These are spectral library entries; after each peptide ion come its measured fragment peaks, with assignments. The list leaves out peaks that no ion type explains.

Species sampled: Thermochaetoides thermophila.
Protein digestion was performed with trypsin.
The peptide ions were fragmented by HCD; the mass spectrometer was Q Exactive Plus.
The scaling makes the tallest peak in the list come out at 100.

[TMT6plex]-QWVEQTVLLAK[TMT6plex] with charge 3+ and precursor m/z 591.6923
mz=185.16 | intensity=7 | annotation=internal-VL-CO
mz=213.16 | intensity=5 | annotation=internal-VL
mz=230.17 | intensity=22 | annotation=tag ion
mz=358.23 | intensity=6 | annotation=b1
mz=376.27 | intensity=100 | annotation=y1
mz=447.31 | intensity=87 | annotation=y2
mz=544.31 | intensity=18 | annotation=b2
mz=560.40 | intensity=60 | annotation=y3
mz=643.38 | intensity=40 | annotation=b3
mz=673.48 | intensity=54 | annotation=y4
mz=772.42 | intensity=38 | annotation=b4
mz=772.54 | intensity=7 | annotation=y5
mz=900.48 | intensity=19 | annotation=b5
mz=983.51 | intensity=32 | annotation=b6-H2O
mz=1001.52 | intensity=21 | annotation=b6
mz=1082.58 | intensity=5 | annotation=b7-H2O
mz=1083.58 | intensity=6 | annotation=b7-H2O M+1
mz=1100.59 | intensity=10 | annotation=b7
ID confidence: very high, 99%

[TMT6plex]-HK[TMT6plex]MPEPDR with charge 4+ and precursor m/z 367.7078
mz=110.07 | intensity=4 | annotation=immonium H
mz=158.09 | intensity=4 | annotation=y1-NH3
mz=175.12 | intensity=40 | annotation=y1
mz=184.12 | intensity=31 | annotation=b1++
mz=185.09 | intensity=2 | annotation=internal-PD-CO
mz=194.10 | intensity=5 | annotation=y3++
mz=199.11 | intensity=11 | annotation=internal-PE-CO
mz=209.09 | intensity=1 | annotation=internal-PE-H2O
mz=213.09 | intensity=4 | annotation=internal-PD
mz=227.10 | intensity=9 | annotation=internal-PE
mz=230.17 | intensity=82 | annotation=tag ion
mz=242.17 | intensity=5 | annotation=b2+++
mz=273.12 | intensity=6 | annotation=y2-NH3
mz=290.14 | intensity=8 | annotation=y2
mz=307.15 | intensity=1 | annotation=y5++
mz=339.23 | intensity=9 | annotation=a1
mz=362.75 | intensity=100 | annotation=b2++
mz=370.17 | intensity=12 | annotation=y3-NH3
mz=387.20 | intensity=57 | annotation=y3
mz=428.27 | intensity=41 | annotation=b3++
mz=498.23 | intensity=10 | annotation=y4-H2O
mz=516.24 | intensity=5 | annotation=y4
mz=613.29 | intensity=22 | annotation=y5
ID confidence: very high, 99%